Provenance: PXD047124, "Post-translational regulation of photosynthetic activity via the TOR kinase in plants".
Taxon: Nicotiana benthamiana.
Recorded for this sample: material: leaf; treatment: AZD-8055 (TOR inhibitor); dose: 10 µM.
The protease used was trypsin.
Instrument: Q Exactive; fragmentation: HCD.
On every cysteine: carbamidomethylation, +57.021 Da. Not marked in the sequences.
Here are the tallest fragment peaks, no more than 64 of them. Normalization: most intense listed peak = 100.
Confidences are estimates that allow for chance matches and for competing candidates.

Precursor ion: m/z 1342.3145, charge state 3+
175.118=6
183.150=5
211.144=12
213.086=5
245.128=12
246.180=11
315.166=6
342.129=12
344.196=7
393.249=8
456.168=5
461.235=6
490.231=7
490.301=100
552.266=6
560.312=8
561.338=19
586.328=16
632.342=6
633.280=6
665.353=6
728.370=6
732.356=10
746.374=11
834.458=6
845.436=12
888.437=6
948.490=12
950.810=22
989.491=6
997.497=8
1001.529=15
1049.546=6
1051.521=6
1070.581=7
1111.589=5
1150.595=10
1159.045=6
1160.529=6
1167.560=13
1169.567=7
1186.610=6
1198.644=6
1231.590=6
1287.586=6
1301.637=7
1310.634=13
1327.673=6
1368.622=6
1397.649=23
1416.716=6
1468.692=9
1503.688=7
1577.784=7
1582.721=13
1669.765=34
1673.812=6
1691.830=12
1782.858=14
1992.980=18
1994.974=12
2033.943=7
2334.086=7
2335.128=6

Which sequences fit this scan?
GDIPTYVVGVNADLYNPDEPIISNASCTTNCLAPFVK, confident, 99%

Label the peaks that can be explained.
y4 490.301
y15 1669.765
y12 1397.649
y5 561.338
y18 1992.980
b10 1001.529
y16 1782.858
y21++ 1167.560
y14 1582.721
y11 1310.634
internal PDE 342.129
b16 1691.830
internal IP 211.144
y8 948.490
b8 845.436
internal PF 245.128
y2 246.180
b7 746.374
y10 1150.595
y13 1468.692
y3 393.249
b13 1301.637
b12-NH3 1169.567
y21 2334.086
y27-H2O++ 1503.688
b15 1577.784
internal PFV 344.196
internal PDEPII 665.353
b7-H2O 728.370
y9 1049.546
b16-H2O 1673.812
b12 1186.610
y21-NH3++ 1159.045
internal ISN 315.166
y7 834.458
internal PDEPI 552.266
internal PD 213.086
internal IP-CO 183.150